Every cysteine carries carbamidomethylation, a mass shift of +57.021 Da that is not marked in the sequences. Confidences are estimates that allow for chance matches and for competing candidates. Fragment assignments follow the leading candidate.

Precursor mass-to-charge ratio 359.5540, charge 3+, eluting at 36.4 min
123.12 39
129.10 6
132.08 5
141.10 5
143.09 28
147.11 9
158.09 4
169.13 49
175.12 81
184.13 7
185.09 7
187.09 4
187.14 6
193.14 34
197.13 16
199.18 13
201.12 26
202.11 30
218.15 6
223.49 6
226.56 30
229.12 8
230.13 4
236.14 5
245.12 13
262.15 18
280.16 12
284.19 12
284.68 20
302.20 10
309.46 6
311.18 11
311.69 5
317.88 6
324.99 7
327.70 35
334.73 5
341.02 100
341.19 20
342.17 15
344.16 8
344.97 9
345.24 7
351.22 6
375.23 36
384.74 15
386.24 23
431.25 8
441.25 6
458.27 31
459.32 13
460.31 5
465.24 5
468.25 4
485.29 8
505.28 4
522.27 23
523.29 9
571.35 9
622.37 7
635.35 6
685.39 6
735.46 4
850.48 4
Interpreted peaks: 147.11 is y1, 218.15 is y2, 386.24 is y4, 262.15 is y5^2, 622.37 is y6, 311.69 is y6^2, 735.46 is y7, 850.48 is y8, 129.10 is y1-18, 201.12 is y2-17, 199.18 is a2
Peptide call: LLDIVHPAAK
Reliability: fairly confident, 90%
Alternatives: nothing close
Modified residues: none
Chemical formula: C50H85N13O13
Mass error: +1.1 ppm
Bonds covered: 7 of 9
Observed mass: 1075.640 Da

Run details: Sample origin: Arabidopsis thaliana. Digestion was done with trypsin. Fragment spectra were generated by HCD and measured on Orbitrap Exploris 480.